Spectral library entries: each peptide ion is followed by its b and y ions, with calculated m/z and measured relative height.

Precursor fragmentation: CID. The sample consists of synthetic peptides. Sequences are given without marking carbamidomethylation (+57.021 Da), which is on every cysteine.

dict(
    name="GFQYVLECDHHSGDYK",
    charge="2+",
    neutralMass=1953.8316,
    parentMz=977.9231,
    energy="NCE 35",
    Mz=[310.176,333.156,425.203,479.704,482.225,496.219,569.257,595.287,624.241,625.269,680.783,693.798,706.315,708.372,811.849,837.414,843.374,875.878,949.412,958.401,997.445,1112.472,1118.432,1247.475,1249.531,1360.559,1386.590,1459.627,1473.622,1622.690,1645.670,1808.733],
    i=[34,7,2,1,12,22,29,27,1,2,10,4,42,18,21,29,88,9,2,19,9,19,52,54,33,81,29,23,20,11,100,1],
    ion=["y2","b3","y3","y8 2+","y4","b4","y5","b5","y10 2+","b10 2+","y11 2+","b11 2+","y6","b6","y13 2+","b7","y7","y14 2+","y15 2+","y8","b8","b9","y9","y10","b10","y11","b11","y12","b12","y13","b14","b15"]
)

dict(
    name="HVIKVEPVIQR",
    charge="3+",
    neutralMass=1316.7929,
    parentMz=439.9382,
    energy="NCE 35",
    Mz=[152.092,175.119,208.634,237.135,239.660,258.169,289.195,303.178,306.695,350.219,353.716,371.216,402.242,416.262,451.777,478.314,484.798,508.319,515.330,541.340,572.348,577.382,590.874,612.383,706.425,741.425,803.477,840.494,902.546,968.589,1015.630,1081.673],
    i=[1,7,1,26,1,1,9,12,73,15,33,1,12,47,6,8,10,3,16,56,2,4,26,100,20,10,1,10,1,1,1,1],
    ion=["y2 2+","y1","y3 2+","b2","b4 2+","y4 2+","b5 2+","y2","y5 2+","b3","b6 2+","y6 2+","b7 2+","y3","b8 2+","b4","y8 2+","b9 2+","y4","y9 2+","b10 2+","b5","y10 2+","y5","b6","y6","b7","y7","b8","y8","b9","y9"]
)

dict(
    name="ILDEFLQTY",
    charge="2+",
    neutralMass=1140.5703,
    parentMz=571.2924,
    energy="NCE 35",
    Mz=[182.081,227.175,283.129,342.202,411.187,471.245,524.271,618.313,671.340,731.397,800.383,859.456,915.409,960.504],
    i=[26,7,70,4,68,26,48,50,22,100,5,85,4,51],
    ion=["y1","b2","y2","b3","y3","b4","y4","b5","y5","b6","y6","b7","y7","b8"]
)

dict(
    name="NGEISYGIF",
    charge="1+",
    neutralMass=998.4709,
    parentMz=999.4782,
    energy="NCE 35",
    Mz=[301.114,336.192,414.198,499.255,501.230,586.287,664.294,699.371,721.315,828.414,834.399,885.435],
    i=[2,1,5,4,6,11,13,2,18,1,100,1],
    ion=["b3","y3","b4","y4","b5","y5","b6","y6","b7","y7","b8","y8"]
)

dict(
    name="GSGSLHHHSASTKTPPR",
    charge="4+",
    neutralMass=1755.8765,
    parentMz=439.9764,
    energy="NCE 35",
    Mz=[145.061,175.119,185.116,200.127,202.082,235.640,270.132,272.172,289.114,299.687,324.486,338.662,350.211,353.497,361.196,369.224,387.179,393.727,402.198,406.883,407.191,429.246,429.878,452.569,463.560,470.272,472.762,486.226,490.264,495.911,519.274,528.262,529.742,538.282,541.291,567.292,580.266,598.367,609.821,644.313,676.316,678.350,694.837,699.415,786.447,813.375,857.484,900.407,971.444,1058.476,1159.524],
    i=[3,2,6,1,1,8,1,7,1,1,1,1,1,1,5,27,1,1,1,8,8,4,2,9,9,7,3,1,7,1,6,1,1,100,3,1,3,1,1,45,2,1,2,1,1,1,1,1,1,1,1],
    ion=["b2","y1","y3 2+","y5 3+","b3","y4 2+","b6 2+","y2","b4","y5 2+","b10 3+","b7 2+","y6 2+","b11 3+","y10 3+","y3","b12 3+","y7 2+","b5","y11 3+","b8 2+","y8 2+","b13 3+","y12 3+","b14 3+","y4","y9 2+","b10 2+","y13 3+","b15 3+","y14 3+","b16 3+","b11 2+","y15 3+","y10 2+","y16 3+","b12 2+","y5","y11 2+","b13 2+","b7","y12 2+","b14 2+","y6","y7","b8","y8","b9","b10","b11","b12"]
)

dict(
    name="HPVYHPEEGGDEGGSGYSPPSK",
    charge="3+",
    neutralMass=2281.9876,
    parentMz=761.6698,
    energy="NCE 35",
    Mz=[234.145,235.119,258.145,317.658,331.198,334.187,339.676,366.185,411.703,428.250,430.706,440.214,495.227,497.251,515.282,523.738,533.246,552.249,590.759,609.762,619.270,634.310,647.781,674.284,678.346,702.794,731.305,731.362,735.367,774.821,803.332,822.399,825.350,860.405,879.421,884.864,893.879,928.380,936.442,975.411,976.906,989.448,1024.945,1025.432,1046.469,1065.485,1068.948,1073.472,1103.490,1180.512,1218.517,1237.533,1294.555,1347.560,1404.582,1423.597,1461.603,1552.640,1649.693,1768.720],
    i=[2,4,1,1,9,1,1,1,1,48,9,1,12,9,20,5,1,4,1,36,2,36,1,38,5,16,17,17,25,9,9,14,86,6,20,23,2,57,42,8,5,2,28,28,1,27,4,100,2,4,2,5,12,2,1,8,1,1,2,1],
    ion=["y2","b2","y5 2+","b5 2+","y3","b3","y6 2+","b6 2+","y8 2+","y4","b7 2+","y9 2+","b8 2+","b4","y5","b9 2+","y11 2+","b10 2+","y12 2+","b11 2+","y13 2+","b5","y14 2+","b12 2+","y6","b13 2+","b14 2+","b6","y7","b15 2+","b16 2+","y8","y17 2+","b7","y9","b17 2+","y18 2+","b18 2+","y10","y19 2+","b19 2+","b8","y20 2+","b20 2+","b9","y11","b21 2+","y21 2+","b10","y12","b11","y13","y14","b12","b13","y15","b14","y16","y17","b17"]
)

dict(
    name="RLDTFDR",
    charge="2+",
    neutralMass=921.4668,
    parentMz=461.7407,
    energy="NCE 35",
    Mz=[175.119,243.637,269.635,270.192,290.146,317.171,327.148,374.685,383.690,385.219,437.214,486.267,538.262,633.336,653.289,748.362,766.373],
    i=[54,1,3,5,2,1,1,1,1,63,3,7,71,13,12,100,20],
    ion=["y1","b4 2+","y4 2+","b2","y2","b5 2+","y5 2+","b6 2+","y6 2+","b3","y3","b4","y4","b5","y5","b6","y6"]
)

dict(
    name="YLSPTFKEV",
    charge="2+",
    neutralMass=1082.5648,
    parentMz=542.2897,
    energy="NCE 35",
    Mz=[247.129,277.155,312.174,360.700,364.187,375.224,404.216,419.229,460.758,483.750,522.292,562.287,623.340,709.356,720.393,807.425,837.451,920.509,966.493],
    i=[1,42,1,2,27,3,18,1,3,31,2,2,2,3,47,100,4,2,9],
    ion=["y2","b2","y5 2+","y6 2+","b3","y3","y7 2+","b7 2+","y8 2+","b8 2+","y4","b5","y5","b6","y6","y7","b7","y8","b8"]
)

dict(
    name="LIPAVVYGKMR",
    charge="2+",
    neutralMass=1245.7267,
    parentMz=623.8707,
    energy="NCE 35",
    Mz=[175.119,227.175,306.159,324.228,377.207,395.265,426.742,434.254,462.260,471.295,491.276,494.334,510.787,567.329,593.402,654.339,753.408,756.465,813.487,852.476,923.513,941.582,1020.566,1072.622],
    i=[1,1,1,1,1,1,1,1,1,1,1,1,100,1,1,3,3,1,1,1,1,1,6,1],
    ion=["y1","b2","y2","b3","y6 2+","b4","y7 2+","y3","y8 2+","b9 2+","y4","b5","y9 2+","y10 2+","b6","y5","y6","b7","b8","y7","y8","b9","y9","b10"]
)

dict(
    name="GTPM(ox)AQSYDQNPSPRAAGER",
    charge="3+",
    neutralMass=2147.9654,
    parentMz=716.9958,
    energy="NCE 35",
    Mz=[252.132,256.129,304.162,330.183,361.183,378.709,403.165,422.225,432.220,470.752,474.202,503.257,527.773,591.802,602.260,649.316,689.292,730.847,756.411,774.363,838.393,843.443,852.356,873.911,923.413,940.496,947.429,967.383,987.934,995.955,1046.479,1095.441,1182.597,1209.484,1306.537,1393.569,1460.688,1490.622],
    i=[1,1,1,1,1,3,1,2,1,20,1,1,12,39,3,10,3,32,1,78,27,1,1,56,2,1,100,1,1,6,1,1,1,1,1,1,1,1],
    ion=["y5 2+","b3","y2","y6 2+","y3","y7 2+","b4","y8 2+","y4","y9 2+","b5","y5","y10 2+","y11 2+","b6","y12 2+","b7","y13 2+","y7","y14 2+","y15 2+","y8","b8","y16 2+","b18 2+","y9","y17 2+","b9","b19 2+","y18 2+","y19 2+","b10","y11","b11","b12","b13","y13","b14"]
)